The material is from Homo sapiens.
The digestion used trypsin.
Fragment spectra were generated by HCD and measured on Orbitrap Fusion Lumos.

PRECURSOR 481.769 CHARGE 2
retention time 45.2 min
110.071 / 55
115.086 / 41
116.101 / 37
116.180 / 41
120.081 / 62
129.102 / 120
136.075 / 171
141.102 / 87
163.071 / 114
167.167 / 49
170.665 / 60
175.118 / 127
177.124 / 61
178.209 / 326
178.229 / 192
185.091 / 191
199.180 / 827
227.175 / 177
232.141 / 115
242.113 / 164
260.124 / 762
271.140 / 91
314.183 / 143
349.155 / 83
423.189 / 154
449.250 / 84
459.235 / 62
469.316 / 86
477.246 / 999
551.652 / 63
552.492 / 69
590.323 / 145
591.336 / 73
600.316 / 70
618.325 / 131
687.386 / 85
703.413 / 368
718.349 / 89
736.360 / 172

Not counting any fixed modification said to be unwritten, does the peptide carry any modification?
Yes. Modification entry: a diglycine remnant of ubiquitin on K3.

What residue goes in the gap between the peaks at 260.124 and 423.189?
The gap equals 163.065 and corresponds to tyrosine (Y), which has a residue mass of 163.063.

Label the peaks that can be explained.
{"imm. Y": 136.075, "y2": 163.071, "internal-PS": 185.091, "a2": 199.180, "b2": 227.175, "y3-18": 242.113, "y3": 260.124, "internal-K(gg)A": 314.183, "y4": 423.189, "b3": 469.316, "internal-K(gg)AY": 477.246, "b5": 703.413, "y6-18": 718.349, "y6": 736.360}

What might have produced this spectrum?
IIK(gg)AYPSG - 0.99

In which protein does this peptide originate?
Peptidyl-prolyl cis-trans isomerase-like 1 (PPIL1, Q9Y3C6), residues 159 to 166.

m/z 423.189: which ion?
The ion y4 accounts for m/z 423.189: the last 4 residues (YPSG), charge 1+.

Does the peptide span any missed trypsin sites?
Zero.